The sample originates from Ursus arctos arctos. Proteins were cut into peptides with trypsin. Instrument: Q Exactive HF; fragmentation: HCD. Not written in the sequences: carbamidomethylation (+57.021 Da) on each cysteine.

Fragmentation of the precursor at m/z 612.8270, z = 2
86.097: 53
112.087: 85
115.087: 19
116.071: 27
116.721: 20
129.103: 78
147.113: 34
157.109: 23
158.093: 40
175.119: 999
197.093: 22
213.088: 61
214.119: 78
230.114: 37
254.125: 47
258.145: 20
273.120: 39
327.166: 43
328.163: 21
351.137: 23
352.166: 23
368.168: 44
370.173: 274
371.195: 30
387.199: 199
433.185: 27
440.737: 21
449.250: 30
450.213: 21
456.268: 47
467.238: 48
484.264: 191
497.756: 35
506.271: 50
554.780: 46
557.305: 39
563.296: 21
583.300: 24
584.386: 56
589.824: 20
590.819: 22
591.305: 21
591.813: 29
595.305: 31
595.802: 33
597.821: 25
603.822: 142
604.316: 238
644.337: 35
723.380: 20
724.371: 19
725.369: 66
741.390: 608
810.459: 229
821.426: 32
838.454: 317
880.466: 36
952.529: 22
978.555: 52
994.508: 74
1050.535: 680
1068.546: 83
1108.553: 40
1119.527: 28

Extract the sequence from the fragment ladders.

For precursor m/z 612.8270 and charge 2+: neutral mass 1223.639 Da.

Here is the y series, read from the C-terminus and starting from water plus a proton (19.018):
y1 175.119: +156.101 = R
y3 387.199: +212.080 = a gap that fits D + P (order open)
y5 557.305: +170.106 = a gap that fits A + V, or G + L/I (order open)
y6 644.337: +87.032 = S
y7 741.390: +97.053 = P
From the end of the y ladder to the whole peptide (MH+): 483.26 = residues not identified by this step

From the N-terminus, the b series, with one proton (1.007) as its origin:
b2 214.119: +213.112 = a gap that fits G + R, or N + V (order open)
b3 328.163: +114.044 = N
b4 484.264: +156.101 = R
b ion 725.369: +241.105 = residues not identified by this step
b ion 838.454: +113.085 = L/I
b ion 1050.535: +212.081 = a gap that fits D + P (order open)
Subtracting water and the last b ion from MH+: 156.10 = R

From b 725.369, y 557.305 and the neutral mass: 57.02 = G

Together the steps give <213.112>NRPSGL<212.081>R, with each open stretch written as its mass. Mass does not tell L from I, so L stands for either.

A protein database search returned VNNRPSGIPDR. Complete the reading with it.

213.112 Da is VN, whose residues add up to 213.111.
212.081 Da is PD, whose residues add up to 212.080.
The whole peptide comes to 1223.637 Da, against 1223.639 measured.

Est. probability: 99%
Explained peaks: 86.097 [imm(L/I)]; 112.087 [imm(R-NH3)]; 157.109 [y1-H2O]; 158.093 [y1-NH3]; 175.119 [y1]; 197.093 [b2-NH3]; 213.088 [internal PD]; 214.119 [b2]; 258.145 [internal SGI]; 273.120 [y2-NH3]; 328.163 [b3]; 370.173 [y3-NH3]; 371.195 [y7++]; 387.199 [y3]; 440.737 [y8-NH3++]; 449.250 [y8++]; 456.268 [a4]; 467.238 [b4-NH3]; 484.264 [b4]; 497.756 [y9-NH3++]; 506.271 [y9++]; 554.780 [y10-NH3++]; 557.305 [y5]; 563.296 [y10++]; 603.822 [p-H2O++]; 604.316 [p-NH3++]; 644.337 [y6]; 723.380 [y7-H2O]; 724.371 [y7-NH3]; 725.369 [b7]; 741.390 [y7]; 810.459 [a8]; 821.426 [b8-NH3]; 838.454 [b8]; 880.466 [y8-NH3]; 994.508 [y9-NH3]; 1050.535 [b10]; 1108.553 [y10-NH3]